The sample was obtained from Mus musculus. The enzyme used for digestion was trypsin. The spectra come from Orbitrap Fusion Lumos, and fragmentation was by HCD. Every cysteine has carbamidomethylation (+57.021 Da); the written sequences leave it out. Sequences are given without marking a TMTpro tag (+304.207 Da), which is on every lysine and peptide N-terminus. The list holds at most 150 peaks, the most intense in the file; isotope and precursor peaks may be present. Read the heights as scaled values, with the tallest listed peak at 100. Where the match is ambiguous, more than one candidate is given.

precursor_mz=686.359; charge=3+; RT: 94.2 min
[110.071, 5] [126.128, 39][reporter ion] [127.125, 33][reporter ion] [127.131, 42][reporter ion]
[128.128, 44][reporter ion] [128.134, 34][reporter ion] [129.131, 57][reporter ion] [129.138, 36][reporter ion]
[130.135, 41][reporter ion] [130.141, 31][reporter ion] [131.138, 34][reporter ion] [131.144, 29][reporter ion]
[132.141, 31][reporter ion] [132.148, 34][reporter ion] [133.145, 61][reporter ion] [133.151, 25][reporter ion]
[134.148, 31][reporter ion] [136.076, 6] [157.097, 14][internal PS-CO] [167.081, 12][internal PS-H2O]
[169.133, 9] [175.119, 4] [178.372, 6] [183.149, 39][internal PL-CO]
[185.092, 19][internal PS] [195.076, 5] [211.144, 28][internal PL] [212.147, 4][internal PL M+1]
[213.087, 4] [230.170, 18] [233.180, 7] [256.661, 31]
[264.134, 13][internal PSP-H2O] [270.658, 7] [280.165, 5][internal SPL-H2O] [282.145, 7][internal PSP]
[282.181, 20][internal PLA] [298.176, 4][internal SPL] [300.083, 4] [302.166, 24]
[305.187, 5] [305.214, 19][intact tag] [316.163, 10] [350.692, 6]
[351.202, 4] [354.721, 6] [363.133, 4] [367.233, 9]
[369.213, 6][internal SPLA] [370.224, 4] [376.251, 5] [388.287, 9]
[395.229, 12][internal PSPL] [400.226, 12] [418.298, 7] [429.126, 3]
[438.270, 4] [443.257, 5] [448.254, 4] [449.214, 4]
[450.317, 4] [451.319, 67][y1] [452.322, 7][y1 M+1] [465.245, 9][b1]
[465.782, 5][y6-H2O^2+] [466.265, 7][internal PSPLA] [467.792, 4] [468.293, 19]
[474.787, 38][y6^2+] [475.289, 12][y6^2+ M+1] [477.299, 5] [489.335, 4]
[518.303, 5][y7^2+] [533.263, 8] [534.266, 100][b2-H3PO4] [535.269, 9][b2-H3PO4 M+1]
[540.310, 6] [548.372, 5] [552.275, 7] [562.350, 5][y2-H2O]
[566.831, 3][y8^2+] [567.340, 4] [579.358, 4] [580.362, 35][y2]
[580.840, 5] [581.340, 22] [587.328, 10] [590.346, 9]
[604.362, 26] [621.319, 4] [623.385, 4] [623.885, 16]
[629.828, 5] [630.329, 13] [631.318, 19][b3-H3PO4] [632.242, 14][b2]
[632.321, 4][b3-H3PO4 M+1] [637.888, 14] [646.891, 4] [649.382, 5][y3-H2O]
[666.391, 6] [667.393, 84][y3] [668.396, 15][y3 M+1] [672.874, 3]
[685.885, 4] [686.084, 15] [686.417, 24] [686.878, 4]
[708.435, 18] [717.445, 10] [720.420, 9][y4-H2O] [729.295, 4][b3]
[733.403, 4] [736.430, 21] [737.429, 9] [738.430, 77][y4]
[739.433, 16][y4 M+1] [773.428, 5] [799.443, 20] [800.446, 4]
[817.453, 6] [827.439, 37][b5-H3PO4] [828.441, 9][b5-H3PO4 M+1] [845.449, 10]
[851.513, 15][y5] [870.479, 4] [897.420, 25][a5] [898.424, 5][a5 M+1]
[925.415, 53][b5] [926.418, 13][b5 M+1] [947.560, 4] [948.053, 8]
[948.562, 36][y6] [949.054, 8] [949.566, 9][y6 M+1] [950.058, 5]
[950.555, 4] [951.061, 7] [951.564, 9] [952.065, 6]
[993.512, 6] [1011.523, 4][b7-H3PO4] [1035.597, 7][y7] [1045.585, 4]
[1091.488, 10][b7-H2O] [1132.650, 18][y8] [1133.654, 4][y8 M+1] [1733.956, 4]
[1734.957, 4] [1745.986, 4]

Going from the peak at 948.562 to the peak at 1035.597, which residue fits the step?
The two peaks differ by 87.035; this matches serine (S), residue mass 87.032.

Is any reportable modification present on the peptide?
Yes. Present: phosphorylation on S2.

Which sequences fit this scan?
CS[Phospho]PPVPSPLASEK (0.99)

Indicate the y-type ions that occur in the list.
y1, y2, y3, y4, y5, y6, y7 and y8.

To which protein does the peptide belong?
Ubiquitin carboxyl-terminal hydrolase 10 (Usp10, P52479), residues 358 to 370.

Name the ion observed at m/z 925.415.
The peak at m/z 925.415 belongs to b5, i.e. the first 5 residues (CSPPV), charge 1+.